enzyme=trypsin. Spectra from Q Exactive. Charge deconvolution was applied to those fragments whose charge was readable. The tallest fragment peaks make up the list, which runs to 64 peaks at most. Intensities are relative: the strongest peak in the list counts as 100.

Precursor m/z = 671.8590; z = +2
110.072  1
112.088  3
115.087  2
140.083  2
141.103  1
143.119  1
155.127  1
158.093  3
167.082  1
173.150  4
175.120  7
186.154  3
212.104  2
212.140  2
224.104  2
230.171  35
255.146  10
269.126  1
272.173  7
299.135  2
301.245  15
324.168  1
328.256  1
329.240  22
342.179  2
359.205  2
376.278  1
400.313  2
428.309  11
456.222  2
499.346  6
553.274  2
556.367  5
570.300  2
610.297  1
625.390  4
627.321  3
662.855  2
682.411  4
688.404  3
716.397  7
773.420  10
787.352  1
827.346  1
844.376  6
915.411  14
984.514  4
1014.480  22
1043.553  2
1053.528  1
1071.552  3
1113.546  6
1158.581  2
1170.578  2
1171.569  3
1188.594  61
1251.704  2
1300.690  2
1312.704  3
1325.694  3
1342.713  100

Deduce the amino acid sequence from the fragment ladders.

Neutral mass 1341.703 Da (precursor m/z 671.8590, 2+).

y ions: C-terminus first, starting mass water plus a proton (19.018):
y1 175.120: +156.102 = R
y2 272.173: +97.053 = P
y3 359.205: +87.032 = S
y5 570.300: +211.095 = a gap that fits N + P (order open)
y6 627.321: +57.021 = G
y7 787.352: +160.031 = C(+57.02)
y8 844.376: +57.024 = G
y9 915.411: +71.035 = A
y10 1014.480: +99.069 = V
Interval from the last y ion to the full peptide (MH+): 328.23 = V with the terminal +229.16

For the b series, read from the N-terminus and start from a proton (1.007):
b1 329.240: +328.233 = V with the terminal +229.16
b2 428.309: +99.069 = V
b3 499.346: +71.037 = A
b4 556.367: +57.021 = G
b5 716.397: +160.030 = C(+57.02)
b6 773.420: +57.023 = G
b8 984.514: +211.094 = a gap that fits N + P (order open)
b9 1071.552: +87.038 = S
Taking water and the last b ion from MH+ leaves 253.15 = a gap that fits P + R (order open)

Sequence with mass gaps: (+229.16)-VVAGC(+57.02)G{211.094}SPR.

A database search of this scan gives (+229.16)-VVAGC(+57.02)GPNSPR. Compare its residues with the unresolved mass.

PN accounts for the 211.094 gap (calc. 211.096).
Whole peptide: calculated 1341.703 Da, measured 1341.703.

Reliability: 0.99
Peak labels: 175.120 y1 +R, 272.173 y2 +P, 359.205 y3 +S, 570.300 y5 +PN, 627.321 y6 +G, 787.352 y7 +C(+57.02), 844.376 y8 +G, 915.411 y9 +A, 1014.480 y10 +V, 329.240 b1 +(+229.16)-V, 428.309 b2 +V, 499.346 b3 +A, 556.367 b4 +G, 716.397 b5 +C(+57.02), 773.420 b6 +G, 984.514 b8 +PN, 1071.552 b9 +S, 158.093 y1-NH3, 255.146 y2-NH3, 342.179 y3-NH3, 456.222 y4-NH3, 553.274 y5-NH3, 610.297 y6-NH3, 827.346 y8-NH3, 1053.528 b9-H2O, 301.245 a1, 400.313 a2, 688.404 a5, 1043.553 a9, 662.855 precursor-H2O++, 1342.713 precursor, 269.126 internal GPN, 299.135 internal PNS, 112.088 immonium R-NH3, 230.171 intact tag